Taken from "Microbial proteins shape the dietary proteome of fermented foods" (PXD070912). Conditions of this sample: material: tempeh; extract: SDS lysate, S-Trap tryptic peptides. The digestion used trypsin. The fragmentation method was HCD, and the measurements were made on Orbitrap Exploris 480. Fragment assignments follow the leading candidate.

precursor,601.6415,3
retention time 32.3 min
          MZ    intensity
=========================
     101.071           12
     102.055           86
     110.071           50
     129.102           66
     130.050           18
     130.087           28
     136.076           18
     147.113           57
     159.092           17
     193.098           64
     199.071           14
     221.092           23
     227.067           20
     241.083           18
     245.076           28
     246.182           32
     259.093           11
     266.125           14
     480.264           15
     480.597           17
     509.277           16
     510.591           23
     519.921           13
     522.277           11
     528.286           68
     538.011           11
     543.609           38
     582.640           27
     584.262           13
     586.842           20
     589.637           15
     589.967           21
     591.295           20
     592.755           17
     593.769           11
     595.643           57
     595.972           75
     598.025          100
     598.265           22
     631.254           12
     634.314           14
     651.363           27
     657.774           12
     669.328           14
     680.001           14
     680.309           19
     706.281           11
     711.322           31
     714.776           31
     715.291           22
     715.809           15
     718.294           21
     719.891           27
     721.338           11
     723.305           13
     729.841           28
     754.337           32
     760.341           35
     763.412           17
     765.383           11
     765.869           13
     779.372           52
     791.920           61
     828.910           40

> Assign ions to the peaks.
147.11 = y1+ | 246.18 = y2+ | 586.84 = y12++ | 651.36 = y13++ | 719.89 = y14++ | 763.41 = y15++ | 509.28 = y15+++ | 791.92 = y16++ | 528.29 = y16+++ | 582.64 = y17+++ | 221.09 = b2+ | 631.25 = b6+ | 680.31 = b14++ | 729.84 = b15++ | 779.37 = b16++ | 828.91 = b17++ | 129.10 = y1-H2O+ | 130.09 = y1-NH3+ | 193.10 = a2+ | 595.64 = precursor-H2O+++ | 595.97 = precursor-NH3+++ | 102.06 = immonium E | 110.07 = immonium H | 136.08 = immonium Y

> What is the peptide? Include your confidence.
GYGSHESAGGRGDKVVVK (prob. 0.99)